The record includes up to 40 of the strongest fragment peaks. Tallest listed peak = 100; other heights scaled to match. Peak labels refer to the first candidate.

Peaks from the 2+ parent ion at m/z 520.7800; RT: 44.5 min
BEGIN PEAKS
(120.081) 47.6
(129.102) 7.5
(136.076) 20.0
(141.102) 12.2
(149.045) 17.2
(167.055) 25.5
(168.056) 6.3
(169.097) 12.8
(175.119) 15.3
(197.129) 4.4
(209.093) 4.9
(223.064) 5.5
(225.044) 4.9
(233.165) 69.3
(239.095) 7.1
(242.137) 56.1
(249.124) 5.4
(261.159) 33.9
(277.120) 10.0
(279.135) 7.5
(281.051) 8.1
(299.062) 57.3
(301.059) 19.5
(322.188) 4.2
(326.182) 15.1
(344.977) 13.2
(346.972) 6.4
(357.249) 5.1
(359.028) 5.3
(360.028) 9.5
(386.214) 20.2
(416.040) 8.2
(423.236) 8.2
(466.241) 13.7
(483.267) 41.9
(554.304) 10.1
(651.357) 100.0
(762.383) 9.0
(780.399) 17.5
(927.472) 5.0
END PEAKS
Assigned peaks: 175.119 (y1), 386.214 (y4), 483.267 (y5), 242.137 (y5++), 554.304 (y6), 651.357 (y7), 326.182 (y7++), 780.399 (y8), 927.472 (y9), 261.159 (b2), 466.241 (y5-NH3), 762.383 (y8-H2O), 233.165 (a2), 141.102 (PA-CO internal), 169.097 (PA internal), 249.124 (FE-CO internal), 277.120 (FE internal), 120.081 (imm(F))
Leading candidate: IFEPAPPGGR
P(correct): 99%
Chemical formula: C48H73N13O13
Monoisotopic mass: 1039.5451 Da
Mass error: +0.4 ppm
Protein: RNA helicase (PTSG_02848, F2U3I0)
Location: 888-897
Precursor neutral mass: 1039.545 Da
Residues whose order the peaks leave open: P7-G9

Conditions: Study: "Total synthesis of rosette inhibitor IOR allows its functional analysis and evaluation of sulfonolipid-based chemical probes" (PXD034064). Protein digestion was performed with trypsin.